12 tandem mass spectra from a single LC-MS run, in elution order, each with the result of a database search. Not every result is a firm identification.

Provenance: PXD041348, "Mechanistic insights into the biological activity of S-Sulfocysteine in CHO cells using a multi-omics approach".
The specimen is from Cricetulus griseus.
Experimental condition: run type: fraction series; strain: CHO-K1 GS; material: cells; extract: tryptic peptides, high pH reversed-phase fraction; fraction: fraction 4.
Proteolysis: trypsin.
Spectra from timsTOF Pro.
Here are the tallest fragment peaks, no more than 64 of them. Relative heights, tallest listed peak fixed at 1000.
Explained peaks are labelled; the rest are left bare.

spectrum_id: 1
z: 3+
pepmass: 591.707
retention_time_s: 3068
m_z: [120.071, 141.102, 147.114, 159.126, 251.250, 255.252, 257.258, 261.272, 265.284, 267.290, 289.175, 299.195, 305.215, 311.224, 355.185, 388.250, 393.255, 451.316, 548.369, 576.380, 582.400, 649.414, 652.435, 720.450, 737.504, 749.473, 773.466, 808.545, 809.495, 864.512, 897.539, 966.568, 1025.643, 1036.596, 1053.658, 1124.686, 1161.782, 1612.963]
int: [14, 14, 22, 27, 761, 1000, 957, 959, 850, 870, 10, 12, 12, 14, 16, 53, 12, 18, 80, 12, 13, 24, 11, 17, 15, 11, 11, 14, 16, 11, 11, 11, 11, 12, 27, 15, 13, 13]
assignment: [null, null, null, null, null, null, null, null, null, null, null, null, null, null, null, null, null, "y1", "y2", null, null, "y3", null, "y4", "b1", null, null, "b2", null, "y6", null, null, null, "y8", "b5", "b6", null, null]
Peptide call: [TMTpro]-K[TMTpro]ATGSATPK[TMTpro]
Posterior probability: 0.90
Formula: C60[13C]21H140N14[15N]6O22
Bond coverage: 7 of 8

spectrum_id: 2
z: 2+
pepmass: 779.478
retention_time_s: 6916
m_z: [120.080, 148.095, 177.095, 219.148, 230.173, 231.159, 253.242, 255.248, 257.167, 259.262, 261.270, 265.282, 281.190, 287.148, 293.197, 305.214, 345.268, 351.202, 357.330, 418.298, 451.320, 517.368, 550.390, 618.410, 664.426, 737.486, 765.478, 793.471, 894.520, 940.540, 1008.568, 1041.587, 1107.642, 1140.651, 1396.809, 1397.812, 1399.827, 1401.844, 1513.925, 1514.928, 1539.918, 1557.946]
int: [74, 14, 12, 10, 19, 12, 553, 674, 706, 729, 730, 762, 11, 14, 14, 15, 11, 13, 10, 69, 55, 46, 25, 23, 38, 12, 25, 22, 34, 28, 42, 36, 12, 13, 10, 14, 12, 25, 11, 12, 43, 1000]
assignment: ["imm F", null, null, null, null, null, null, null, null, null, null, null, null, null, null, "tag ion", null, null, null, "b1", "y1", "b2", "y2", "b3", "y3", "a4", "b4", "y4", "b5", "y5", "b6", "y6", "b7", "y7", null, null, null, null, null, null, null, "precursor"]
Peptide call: [TMTpro]-LVTFENVK[TMTpro]
Posterior probability: 0.90
Formula: C60[13C]14H122N12[15N]4O19
Bond coverage: 7 of 7

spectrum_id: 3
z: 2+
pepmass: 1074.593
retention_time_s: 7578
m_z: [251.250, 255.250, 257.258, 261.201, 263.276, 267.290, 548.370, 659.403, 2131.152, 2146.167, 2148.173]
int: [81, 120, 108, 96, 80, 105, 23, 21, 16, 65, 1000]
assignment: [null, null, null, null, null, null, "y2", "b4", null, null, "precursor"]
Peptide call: [TMTpro]-PGSLPLNAEAC[Carbamidomethyl]WPK[TMTpro]
Posterior probability: 0.60

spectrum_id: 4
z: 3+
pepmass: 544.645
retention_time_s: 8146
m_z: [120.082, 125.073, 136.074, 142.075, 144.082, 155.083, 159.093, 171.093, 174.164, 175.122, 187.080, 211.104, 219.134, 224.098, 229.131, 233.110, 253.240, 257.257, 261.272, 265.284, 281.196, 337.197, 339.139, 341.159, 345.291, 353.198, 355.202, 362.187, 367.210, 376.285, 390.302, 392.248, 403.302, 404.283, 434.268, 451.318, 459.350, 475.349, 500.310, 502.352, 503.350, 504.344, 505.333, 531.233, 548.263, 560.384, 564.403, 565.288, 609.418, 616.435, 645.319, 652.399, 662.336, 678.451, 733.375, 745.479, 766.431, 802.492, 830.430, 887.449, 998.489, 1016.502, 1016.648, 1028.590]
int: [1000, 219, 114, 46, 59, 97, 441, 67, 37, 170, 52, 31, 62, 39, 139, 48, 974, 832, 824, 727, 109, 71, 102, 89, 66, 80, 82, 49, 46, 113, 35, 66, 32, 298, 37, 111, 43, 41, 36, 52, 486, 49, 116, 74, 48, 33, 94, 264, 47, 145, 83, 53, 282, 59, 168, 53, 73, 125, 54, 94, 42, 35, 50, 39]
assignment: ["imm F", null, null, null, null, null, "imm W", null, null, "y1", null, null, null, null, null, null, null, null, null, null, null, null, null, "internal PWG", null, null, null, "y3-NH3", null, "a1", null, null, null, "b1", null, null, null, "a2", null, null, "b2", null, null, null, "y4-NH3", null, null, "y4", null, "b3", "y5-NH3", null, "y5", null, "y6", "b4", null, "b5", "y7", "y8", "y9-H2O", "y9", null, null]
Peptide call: [TMTpro]-VVLEGPAPWGFR
Posterior probability: 0.99
Formula: C72[13C]7H119N17[15N]2O18
Bond coverage: 9 of 11

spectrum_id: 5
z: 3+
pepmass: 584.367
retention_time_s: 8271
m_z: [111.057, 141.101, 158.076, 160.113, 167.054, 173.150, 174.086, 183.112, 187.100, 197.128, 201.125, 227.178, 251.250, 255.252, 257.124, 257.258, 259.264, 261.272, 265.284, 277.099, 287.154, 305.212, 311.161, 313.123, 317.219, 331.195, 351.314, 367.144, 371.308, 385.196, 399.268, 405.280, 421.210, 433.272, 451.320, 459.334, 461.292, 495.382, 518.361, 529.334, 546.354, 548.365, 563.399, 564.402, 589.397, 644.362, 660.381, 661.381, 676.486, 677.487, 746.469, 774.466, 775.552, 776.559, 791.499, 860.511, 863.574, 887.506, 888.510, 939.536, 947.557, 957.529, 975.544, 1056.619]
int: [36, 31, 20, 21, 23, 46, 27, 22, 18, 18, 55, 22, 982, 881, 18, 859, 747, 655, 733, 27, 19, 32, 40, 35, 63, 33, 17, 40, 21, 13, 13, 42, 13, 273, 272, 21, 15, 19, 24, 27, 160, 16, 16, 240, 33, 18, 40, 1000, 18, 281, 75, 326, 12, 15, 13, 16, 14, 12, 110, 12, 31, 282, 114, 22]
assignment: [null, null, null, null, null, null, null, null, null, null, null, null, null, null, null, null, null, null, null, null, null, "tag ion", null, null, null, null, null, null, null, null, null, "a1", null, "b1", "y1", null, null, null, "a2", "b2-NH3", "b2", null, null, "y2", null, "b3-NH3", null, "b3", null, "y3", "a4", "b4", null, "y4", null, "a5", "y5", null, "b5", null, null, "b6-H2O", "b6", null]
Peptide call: [TMTpro]-QLDLNSVLLK[TMTpro]
Posterior probability: 0.99
Formula: C67[13C]14H141N15[15N]4O22
Bond coverage: 9 of 9

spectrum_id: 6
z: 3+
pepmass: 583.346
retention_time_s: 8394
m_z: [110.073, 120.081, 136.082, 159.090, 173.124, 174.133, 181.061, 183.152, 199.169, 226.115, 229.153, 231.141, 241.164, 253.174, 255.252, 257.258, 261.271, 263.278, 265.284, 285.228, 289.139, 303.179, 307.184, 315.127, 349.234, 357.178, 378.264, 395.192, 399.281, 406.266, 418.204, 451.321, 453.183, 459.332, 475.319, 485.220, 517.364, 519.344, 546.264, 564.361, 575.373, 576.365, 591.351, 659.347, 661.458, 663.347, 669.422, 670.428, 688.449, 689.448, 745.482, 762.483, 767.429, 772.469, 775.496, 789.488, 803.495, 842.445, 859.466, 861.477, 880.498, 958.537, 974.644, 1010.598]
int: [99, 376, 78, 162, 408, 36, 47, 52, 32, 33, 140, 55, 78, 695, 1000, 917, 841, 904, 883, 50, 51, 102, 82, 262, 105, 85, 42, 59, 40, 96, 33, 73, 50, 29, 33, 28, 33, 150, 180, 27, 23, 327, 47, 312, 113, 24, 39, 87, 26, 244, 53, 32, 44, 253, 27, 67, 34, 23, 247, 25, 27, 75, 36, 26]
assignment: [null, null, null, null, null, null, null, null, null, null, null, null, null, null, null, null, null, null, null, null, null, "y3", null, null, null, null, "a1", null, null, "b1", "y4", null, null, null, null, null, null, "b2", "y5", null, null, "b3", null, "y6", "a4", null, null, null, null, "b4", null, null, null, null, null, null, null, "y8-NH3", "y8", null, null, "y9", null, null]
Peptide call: [TMTpro]-TLGLTVSLIQDAGR
Posterior probability: 0.99
Formula: C70[13C]7H135N19[15N]2O24
Bond coverage: 10 of 13

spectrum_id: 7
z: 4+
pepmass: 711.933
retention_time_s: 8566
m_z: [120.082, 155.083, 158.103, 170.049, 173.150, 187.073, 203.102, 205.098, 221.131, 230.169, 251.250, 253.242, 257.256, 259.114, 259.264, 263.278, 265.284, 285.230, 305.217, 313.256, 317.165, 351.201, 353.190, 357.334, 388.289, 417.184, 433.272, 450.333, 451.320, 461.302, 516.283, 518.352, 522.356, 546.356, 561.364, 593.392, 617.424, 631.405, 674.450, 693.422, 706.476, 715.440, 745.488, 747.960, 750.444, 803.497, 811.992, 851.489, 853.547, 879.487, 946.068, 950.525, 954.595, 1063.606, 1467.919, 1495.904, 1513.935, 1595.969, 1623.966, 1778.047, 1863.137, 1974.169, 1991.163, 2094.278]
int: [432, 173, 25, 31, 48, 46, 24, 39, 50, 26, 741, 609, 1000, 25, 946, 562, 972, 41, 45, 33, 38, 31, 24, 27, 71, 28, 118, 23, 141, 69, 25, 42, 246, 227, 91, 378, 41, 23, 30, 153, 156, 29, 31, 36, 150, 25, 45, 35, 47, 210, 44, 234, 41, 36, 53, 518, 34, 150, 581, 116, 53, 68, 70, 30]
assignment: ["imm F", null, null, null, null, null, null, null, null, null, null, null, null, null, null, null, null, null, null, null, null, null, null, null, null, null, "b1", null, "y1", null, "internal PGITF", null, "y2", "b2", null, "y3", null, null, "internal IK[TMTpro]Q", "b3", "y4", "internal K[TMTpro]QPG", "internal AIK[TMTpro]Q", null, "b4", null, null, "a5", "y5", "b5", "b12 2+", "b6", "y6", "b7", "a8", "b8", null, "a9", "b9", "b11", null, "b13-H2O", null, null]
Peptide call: [TMTpro]-QIFGEAIK[TMTpro]QPGITFIAAK[TMTpro]
Posterior probability: 0.99
Formula: C115[13C]21H221N25[15N]6O33
Bond coverage: 16 of 17

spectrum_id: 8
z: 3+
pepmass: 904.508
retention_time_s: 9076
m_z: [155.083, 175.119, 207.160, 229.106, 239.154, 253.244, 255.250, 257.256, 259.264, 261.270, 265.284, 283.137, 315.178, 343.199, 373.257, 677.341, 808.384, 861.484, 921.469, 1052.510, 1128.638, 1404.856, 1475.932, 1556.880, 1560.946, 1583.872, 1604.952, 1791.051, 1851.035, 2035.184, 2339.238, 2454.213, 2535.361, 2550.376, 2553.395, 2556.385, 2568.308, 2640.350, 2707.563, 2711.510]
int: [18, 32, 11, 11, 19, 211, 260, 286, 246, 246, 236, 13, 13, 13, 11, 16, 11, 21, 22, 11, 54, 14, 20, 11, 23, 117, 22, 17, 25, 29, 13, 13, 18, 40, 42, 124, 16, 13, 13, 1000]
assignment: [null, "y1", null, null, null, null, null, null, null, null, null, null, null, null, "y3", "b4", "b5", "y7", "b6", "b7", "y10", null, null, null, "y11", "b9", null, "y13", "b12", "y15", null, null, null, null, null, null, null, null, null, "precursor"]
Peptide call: [TMTpro]-EGADMLMVK[TMTpro]PGLPYLDVVR
Posterior probability: 0.90
Formula: C110[13C]14H205N25[15N]4O33S2
Bond coverage: 9 of 18

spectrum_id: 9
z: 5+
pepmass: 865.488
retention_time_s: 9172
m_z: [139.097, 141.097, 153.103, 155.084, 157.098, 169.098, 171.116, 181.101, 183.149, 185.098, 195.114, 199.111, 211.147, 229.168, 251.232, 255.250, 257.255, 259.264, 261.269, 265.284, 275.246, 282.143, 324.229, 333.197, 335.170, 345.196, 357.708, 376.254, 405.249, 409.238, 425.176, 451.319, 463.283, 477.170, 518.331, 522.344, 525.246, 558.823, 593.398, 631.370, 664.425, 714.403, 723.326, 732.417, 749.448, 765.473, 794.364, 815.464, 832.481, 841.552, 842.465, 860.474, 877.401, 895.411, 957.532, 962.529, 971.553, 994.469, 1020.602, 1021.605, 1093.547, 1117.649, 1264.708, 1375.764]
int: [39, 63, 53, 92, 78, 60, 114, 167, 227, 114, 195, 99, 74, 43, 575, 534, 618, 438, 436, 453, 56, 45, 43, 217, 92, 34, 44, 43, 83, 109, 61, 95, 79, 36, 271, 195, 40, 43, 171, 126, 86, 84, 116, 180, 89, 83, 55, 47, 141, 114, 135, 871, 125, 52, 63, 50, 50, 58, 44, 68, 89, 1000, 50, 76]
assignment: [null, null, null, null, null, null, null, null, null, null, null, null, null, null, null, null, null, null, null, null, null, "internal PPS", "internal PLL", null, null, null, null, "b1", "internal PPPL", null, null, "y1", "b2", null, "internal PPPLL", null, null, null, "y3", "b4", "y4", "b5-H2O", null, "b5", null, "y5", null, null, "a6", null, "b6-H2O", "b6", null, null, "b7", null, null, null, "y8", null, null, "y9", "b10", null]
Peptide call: [TMTpro]-ASPATQPPPLLPPSATGPDATVVGSAPTPLLPPSATAAAK[TMTpro]
Posterior probability: 0.90
Formula: C183[13C]14H322N44[15N]4O59
Bond coverage: 13 of 39

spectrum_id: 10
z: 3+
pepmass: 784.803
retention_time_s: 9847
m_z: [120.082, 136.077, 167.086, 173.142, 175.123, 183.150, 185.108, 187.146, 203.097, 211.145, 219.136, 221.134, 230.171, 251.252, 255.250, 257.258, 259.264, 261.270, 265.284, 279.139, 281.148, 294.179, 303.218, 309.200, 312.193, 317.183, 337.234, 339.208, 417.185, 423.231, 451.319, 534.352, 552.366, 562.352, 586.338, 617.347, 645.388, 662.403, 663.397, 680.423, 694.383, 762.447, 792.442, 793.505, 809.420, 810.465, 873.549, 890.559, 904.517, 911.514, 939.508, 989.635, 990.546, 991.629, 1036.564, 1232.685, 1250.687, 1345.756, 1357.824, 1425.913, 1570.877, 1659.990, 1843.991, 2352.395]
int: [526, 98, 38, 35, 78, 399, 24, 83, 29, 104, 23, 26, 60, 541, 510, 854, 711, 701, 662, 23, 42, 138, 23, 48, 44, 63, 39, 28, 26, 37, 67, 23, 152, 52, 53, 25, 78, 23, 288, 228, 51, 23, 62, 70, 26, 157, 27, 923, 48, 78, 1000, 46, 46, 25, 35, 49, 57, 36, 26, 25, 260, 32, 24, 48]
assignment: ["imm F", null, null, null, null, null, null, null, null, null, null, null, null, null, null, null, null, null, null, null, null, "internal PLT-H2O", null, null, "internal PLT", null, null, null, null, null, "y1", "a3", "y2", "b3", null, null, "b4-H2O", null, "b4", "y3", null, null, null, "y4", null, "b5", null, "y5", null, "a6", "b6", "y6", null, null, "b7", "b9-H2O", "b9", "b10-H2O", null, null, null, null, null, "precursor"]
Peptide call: [TMTpro]-GSLTFEPLTLVPIQTK[TMTpro]
Posterior probability: 0.99
Formula: C97[13C]14H184N20[15N]4O30
Bond coverage: 12 of 15

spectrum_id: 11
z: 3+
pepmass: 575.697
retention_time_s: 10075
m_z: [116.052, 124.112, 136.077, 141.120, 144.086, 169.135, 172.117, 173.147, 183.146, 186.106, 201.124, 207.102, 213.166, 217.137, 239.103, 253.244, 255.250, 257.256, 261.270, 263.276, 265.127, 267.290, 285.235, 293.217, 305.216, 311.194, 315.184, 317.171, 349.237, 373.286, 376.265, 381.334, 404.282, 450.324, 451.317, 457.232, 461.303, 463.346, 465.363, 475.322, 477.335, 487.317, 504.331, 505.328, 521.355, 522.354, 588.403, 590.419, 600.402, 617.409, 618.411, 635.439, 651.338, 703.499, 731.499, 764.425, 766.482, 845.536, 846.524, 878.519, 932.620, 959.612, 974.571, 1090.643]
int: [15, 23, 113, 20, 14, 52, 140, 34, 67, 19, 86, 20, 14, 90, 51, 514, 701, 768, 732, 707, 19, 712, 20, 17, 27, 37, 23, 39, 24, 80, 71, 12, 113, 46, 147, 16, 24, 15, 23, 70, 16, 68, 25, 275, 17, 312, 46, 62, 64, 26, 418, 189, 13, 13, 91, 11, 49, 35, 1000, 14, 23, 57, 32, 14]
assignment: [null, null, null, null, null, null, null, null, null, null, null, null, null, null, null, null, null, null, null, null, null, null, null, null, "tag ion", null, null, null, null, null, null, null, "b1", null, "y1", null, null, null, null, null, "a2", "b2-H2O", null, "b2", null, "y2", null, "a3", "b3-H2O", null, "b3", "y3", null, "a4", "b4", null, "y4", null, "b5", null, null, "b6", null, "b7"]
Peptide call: [TMTpro]-VTLLDIMIAK[TMTpro]
Posterior probability: 0.99
Formula: C67[13C]14H143N13[15N]4O20S
Bond coverage: 9 of 9

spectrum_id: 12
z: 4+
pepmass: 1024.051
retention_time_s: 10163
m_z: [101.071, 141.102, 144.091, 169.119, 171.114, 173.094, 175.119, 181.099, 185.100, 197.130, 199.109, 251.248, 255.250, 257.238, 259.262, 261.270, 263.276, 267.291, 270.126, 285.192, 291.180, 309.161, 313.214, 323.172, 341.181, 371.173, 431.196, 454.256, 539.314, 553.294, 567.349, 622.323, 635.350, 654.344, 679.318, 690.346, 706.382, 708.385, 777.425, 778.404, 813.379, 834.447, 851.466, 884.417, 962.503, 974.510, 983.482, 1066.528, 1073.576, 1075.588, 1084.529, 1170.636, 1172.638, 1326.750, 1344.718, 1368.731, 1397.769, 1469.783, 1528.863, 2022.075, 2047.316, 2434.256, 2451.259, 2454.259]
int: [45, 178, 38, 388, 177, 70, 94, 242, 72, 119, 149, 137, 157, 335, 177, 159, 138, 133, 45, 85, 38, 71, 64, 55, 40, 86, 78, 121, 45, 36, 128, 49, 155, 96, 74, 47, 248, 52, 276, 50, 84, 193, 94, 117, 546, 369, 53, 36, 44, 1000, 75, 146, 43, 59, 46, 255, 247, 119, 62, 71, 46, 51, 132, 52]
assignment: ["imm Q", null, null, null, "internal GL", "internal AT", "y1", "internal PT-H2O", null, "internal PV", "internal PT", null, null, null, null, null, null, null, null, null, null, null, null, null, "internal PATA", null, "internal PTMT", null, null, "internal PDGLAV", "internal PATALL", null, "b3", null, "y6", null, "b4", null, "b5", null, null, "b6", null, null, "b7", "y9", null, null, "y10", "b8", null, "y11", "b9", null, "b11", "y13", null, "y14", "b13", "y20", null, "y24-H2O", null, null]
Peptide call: [TMTpro]-AMQAAGQIPATALLPTMTPDGLAVTPTPVPVVGSQMTR
Posterior probability: 0.90
Formula: C173[13C]7H303N45[15N]2O54S3
Bond coverage: 17 of 37